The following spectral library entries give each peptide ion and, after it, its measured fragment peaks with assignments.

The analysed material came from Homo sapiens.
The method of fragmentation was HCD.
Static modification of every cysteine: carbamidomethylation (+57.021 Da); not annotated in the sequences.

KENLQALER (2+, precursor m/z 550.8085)
129.103 65
158.094 2 y1-NH3
175.120 24 y1
195.114 4
198.125 2
200.141 2
212.141 1
213.124 5
222.124 4
223.109 1
239.096 2
240.135 24 b2-H2O
241.117 6 b2-NH3
244.093 3 internal EN
257.163 2
258.146 9 b2
269.125 3
287.137 3 y2-NH3
304.164 8 y2
327.168 5
339.167 2 internal ENL-H2O
354.179 4 b3-H2O
355.162 11 b3-NH3
356.199 1
357.176 2 internal ENL
372.189 3 b3
417.247 13 y3
427.232 2 internal NLQA
440.252 4
457.278 7 a4
468.250 6 b4-NH3
471.261 1 y4-NH3
483.225 1
485.273 4 b4
488.285 30 y4
502.298 1
533.292 7
533.785 6
541.803 7 precursor-H2O²⁺
542.296 50 precursor-NH3²⁺
596.309 4 b5-NH3
598.334 5 y5-H2O
599.318 8 y5-NH3
613.333 4 b5
616.242 2
616.343 46 y5
626.334 1
667.344 2 b6-NH3
684.373 4 b6
729.307 2
729.429 33 y6
739.408 2
797.459 4 b7
809.421 1
826.445 7 y7-NH3
843.472 100 y7
854.440 2
909.470 1 b8-NH3
926.496 6 b8
954.506 6 y8-H2O
955.493 10 y8-NH3
972.515 99 y8
982.504 7
983.484 17
Match confidence: near certain, 99%

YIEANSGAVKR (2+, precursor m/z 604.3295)
119.050 3
129.103 11
136.076 87 immonium Y
136.087 3
147.113 3
158.093 3 y1-NH3
175.120 43 y1
178.087 7
185.166 3
187.145 3
196.145 5
197.129 7
214.156 6
215.139 4 internal IE-CO
216.098 12 internal SGA
223.108 11
224.140 6
233.093 3
238.082 3
242.151 3
243.135 6 internal IE
249.161 100 a2
251.103 8
271.177 2
277.156 21 b2
286.152 3
288.204 3
296.197 3
303.215 5 y2
304.161 3
312.155 3
324.193 3
329.183 9
361.152 12
379.162 12
389.252 24
406.199 7 b3
457.248 7 y9-H2O²⁺
466.254 8 y9²⁺
470.287 10
492.247 9
500.284 3
518.297 28
522.798 5 y10²⁺
530.343 13 y5
566.279 5
575.279 8
581.283 3
590.288 10
596.292 6
617.366 99
714.393 6 y7-NH3
716.433 85
731.419 26 y7
802.454 35 y8
829.518 55
876.414 6
906.423 6
913.486 12 y9-H2O
914.479 10 y9-NH3
931.500 86 y9
940.555 7
957.576 14
1044.602 13
Match confidence: very likely, 90%